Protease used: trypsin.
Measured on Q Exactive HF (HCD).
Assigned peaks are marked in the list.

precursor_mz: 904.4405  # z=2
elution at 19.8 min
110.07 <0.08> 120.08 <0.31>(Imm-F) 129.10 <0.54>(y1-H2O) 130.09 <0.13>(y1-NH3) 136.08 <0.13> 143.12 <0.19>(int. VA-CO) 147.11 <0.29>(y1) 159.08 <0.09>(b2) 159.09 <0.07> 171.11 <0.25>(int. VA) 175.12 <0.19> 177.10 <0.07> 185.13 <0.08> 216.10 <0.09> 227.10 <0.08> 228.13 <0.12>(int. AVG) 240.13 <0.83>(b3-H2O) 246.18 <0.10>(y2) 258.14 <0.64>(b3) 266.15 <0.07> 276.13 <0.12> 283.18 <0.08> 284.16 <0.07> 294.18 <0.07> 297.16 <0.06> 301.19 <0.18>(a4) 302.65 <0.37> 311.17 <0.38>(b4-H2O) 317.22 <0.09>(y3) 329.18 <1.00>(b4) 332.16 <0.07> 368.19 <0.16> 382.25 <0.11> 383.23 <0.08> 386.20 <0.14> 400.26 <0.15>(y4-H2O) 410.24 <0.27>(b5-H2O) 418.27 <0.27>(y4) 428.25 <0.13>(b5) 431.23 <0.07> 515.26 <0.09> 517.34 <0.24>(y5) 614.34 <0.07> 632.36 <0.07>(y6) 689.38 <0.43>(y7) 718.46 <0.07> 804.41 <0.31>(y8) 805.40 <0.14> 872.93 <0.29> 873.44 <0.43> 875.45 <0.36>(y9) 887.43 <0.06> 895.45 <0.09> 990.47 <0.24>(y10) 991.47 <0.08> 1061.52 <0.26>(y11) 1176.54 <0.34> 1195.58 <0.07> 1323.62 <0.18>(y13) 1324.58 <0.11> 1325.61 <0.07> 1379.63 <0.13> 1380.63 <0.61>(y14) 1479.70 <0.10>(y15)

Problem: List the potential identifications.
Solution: GTVAVGFDADAN(+0.98)GDVTAVK
ID confidence: 99%

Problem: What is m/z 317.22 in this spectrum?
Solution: Ion y3 is the peak at m/z 317.22: the last 3 residues (AVK), charge 1+.